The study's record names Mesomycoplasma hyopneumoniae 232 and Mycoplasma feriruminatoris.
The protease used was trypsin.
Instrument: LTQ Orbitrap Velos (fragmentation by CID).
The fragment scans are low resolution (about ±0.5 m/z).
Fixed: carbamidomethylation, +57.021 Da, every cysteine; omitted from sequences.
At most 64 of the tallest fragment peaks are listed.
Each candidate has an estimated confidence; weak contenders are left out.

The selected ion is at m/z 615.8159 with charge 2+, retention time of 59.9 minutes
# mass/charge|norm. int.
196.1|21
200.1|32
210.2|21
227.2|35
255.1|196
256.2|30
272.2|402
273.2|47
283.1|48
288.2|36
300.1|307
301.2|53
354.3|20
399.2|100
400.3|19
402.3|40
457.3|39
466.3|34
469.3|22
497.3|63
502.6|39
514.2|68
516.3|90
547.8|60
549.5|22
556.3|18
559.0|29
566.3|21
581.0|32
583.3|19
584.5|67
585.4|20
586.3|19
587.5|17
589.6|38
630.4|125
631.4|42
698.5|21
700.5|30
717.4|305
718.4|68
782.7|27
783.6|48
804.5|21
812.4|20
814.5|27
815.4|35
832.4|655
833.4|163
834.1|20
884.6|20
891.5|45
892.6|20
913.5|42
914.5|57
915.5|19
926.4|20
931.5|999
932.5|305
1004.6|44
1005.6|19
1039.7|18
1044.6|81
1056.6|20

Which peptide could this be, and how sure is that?
WLVDSNNNIR [confident]

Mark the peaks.
272.2 -> a2, 288.2 -> y2, 300.1 -> b2, 399.2 -> b3, 400.3 -> b3 iso1, 402.3 -> y3, 466.3 -> y8 2+, 514.2 -> b4, 516.3 -> y4, 583.3 -> b5-H2O, 630.4 -> y5, 631.4 -> y5 iso1, 717.4 -> y6, 718.4 -> y6 iso1, 812.4 -> b7-NH3, 814.5 -> y7-H2O, 815.4 -> y7-NH3, 832.4 -> y7, 833.4 -> y7 iso1, 913.5 -> y8-H2O, 914.5 -> y8-NH3, 915.5 -> y8-NH3 iso1, 926.4 -> b8-NH3, 931.5 -> y8, 932.5 -> y8 iso1, 1044.6 -> y9, 1056.6 -> b9

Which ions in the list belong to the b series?
b2, b3, b4 and b9.

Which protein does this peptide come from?
Protein p97 cilium adhesin (P97, Q601L9, Mesomycoplasma hyopneumoniae), residues 72 to 81.